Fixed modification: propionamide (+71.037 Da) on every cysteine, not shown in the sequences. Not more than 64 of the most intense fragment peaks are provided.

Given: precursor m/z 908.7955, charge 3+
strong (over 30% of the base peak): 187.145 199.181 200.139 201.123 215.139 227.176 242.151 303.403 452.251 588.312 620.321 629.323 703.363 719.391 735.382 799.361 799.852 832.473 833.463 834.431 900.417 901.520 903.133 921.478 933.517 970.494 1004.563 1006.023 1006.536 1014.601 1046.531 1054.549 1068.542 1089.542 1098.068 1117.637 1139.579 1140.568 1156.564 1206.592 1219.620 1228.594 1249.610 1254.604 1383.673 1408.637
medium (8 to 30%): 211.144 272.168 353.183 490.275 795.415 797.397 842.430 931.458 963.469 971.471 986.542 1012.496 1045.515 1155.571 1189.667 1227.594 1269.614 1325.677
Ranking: {"LLSTDSPPASGLYQEILAQLVPFAR, carrying a calcium ion in place of two protons (+37.947 Da) at an undetermined site": "40%"}
Observed mass: 2723.365 Da
Interpreted peaks: 1054.549 y19^2; 199.181 a2; 901.520 y8; 1098.068 y20^2; 1249.610 y23^2; 227.176 b2; 1089.542 y20-NH3^2; 1006.023 y18^2; 1139.579 b12; 703.363 y12-NH3^2; 903.133 p-NH3^3; 1014.601 y9; 490.275 y4; 1155.571 y21^2; 353.183 int(SPPA)

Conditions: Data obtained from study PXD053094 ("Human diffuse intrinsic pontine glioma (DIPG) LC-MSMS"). Sample organism: Homo sapiens. Sample details: material: anti-Flag immunoprecipitate from whole-cell lysate; extract: Flag affinity pull-down, SDS-PAGE gel bands. Proteins were cut into peptides with trypsin. The instrument in this experiment was Q Exactive HF; ions were fragmented by HCD.